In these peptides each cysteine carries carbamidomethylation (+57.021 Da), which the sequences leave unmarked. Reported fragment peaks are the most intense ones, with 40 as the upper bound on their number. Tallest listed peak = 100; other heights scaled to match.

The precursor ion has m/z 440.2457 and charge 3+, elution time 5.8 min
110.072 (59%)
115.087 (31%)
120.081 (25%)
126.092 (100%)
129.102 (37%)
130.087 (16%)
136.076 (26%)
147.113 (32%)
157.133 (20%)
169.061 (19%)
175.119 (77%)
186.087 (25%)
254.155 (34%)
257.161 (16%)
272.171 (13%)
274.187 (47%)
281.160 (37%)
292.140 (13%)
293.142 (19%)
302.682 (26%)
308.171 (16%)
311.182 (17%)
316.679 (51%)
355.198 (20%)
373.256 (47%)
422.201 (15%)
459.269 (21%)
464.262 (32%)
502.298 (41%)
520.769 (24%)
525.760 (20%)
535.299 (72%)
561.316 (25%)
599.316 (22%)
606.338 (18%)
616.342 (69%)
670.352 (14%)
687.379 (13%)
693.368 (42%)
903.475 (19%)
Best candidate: GVHK[Acetyl]APANEVVR
Chance of being right: 0.99
Mods: acetylation on K4
Chemical formula: C57H95N19O17
Calculated monoisotopic mass: 1317.7153 Da
Bonds covered: 8 of 11
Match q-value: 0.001
Species: Streptomyces coelicolor
Observed mass: 1317.715 Da
Residues the ladder does not order: G1-K4
Fragment annotation: 175.119 = y(1), 274.187 = y(2), 373.256 = y(3), 502.298 = y(4), 616.342 = y(5), 687.379 = y(6), 464.262 = b(4), 535.299 = b(5), 316.679 = b(6) 2+, 257.161 = y(2)-NH3, 599.316 = y(5)-NH3, 670.352 = y(6)-NH3, 129.102 = a(2), 186.087 = int. AN, 308.171 = int. HK[Acetyl], 110.072 = imm. H, 126.092 = imm. K(ac)-NH3

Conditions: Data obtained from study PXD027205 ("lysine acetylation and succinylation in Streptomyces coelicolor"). Organism: Streptomyces coelicolor. Conditions of this sample: strain: M145; material: mycelium cells; medium: TSB with 50 mM glucose; time: log phase, 2 days. Protease: trypsin. Spectra were acquired by HCD fragmentation; the instrument was Q Exactive HF-X.